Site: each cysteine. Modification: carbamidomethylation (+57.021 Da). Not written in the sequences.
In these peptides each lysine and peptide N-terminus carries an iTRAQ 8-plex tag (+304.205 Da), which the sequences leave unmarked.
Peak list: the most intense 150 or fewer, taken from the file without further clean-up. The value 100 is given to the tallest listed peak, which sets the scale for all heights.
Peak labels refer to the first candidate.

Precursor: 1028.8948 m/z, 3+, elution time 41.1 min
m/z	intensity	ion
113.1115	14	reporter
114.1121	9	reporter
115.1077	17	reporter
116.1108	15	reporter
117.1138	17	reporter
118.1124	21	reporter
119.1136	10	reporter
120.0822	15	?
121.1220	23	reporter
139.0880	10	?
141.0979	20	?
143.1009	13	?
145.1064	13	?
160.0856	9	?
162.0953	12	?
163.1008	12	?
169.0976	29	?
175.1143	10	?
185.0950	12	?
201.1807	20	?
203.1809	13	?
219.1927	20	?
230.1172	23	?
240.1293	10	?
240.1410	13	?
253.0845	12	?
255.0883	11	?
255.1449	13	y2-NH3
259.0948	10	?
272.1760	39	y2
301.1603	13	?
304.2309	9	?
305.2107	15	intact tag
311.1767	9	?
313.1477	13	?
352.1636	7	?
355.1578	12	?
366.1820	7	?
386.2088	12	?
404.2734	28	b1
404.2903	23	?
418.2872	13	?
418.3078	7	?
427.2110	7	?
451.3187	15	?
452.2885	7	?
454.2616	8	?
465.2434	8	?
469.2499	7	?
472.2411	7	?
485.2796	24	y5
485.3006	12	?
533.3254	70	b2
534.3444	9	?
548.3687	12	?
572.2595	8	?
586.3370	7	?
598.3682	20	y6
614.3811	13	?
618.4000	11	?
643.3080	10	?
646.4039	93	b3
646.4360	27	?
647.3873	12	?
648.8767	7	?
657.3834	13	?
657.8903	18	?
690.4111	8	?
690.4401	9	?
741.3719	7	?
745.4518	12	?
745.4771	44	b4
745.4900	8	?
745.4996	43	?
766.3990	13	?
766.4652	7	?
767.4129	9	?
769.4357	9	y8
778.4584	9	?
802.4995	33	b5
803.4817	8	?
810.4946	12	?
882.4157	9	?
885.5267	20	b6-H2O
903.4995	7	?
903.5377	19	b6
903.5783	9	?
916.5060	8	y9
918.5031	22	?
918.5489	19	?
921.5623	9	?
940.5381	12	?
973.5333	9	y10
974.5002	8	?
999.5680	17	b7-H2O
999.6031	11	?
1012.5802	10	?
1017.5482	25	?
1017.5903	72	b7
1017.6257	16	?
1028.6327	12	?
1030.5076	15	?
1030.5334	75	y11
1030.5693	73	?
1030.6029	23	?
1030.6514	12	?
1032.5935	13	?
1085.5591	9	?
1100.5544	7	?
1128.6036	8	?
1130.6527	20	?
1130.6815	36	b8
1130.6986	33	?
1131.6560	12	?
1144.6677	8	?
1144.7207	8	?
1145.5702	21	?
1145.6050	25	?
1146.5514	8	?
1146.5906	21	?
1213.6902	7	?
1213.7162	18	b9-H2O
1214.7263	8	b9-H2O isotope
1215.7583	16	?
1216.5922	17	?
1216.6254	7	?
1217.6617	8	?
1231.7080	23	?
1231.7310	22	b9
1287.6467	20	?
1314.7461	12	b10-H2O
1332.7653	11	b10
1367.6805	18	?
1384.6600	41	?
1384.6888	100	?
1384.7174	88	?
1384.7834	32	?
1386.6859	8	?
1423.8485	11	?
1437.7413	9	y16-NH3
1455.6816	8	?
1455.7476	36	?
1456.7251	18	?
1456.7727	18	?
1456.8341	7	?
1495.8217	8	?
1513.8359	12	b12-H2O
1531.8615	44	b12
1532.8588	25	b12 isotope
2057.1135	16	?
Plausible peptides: {"VEIVGTNITTQAVAPAANGGFGNLGGVPR": "99%"}
Calculated monoisotopic mass: 3083.6671 Da | Precursor error: -1.5 ppm | Explained intensity: 34% | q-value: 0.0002 | Protein: RRM domain-containing protein (Ahy_A08g039194, A0A445BVK4) | Residues: 161-189 | Species: Arachis hypogaea | Measured neutral mass: 3083.663 Da | Order not fixed by the main ion series: Q11-A12, V13-N18, G22-N23, G25-V27, P28-R29

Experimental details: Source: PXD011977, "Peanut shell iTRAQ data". The sample is from Arachis hypogaea. Conditions of this sample: run type: fraction series; material: shell; extract: high-pH reversed-phase peptide fraction; itraq channels: mixed treatment conditions. Digestion enzyme: trypsin. The measurements were made on TripleTOF 5600.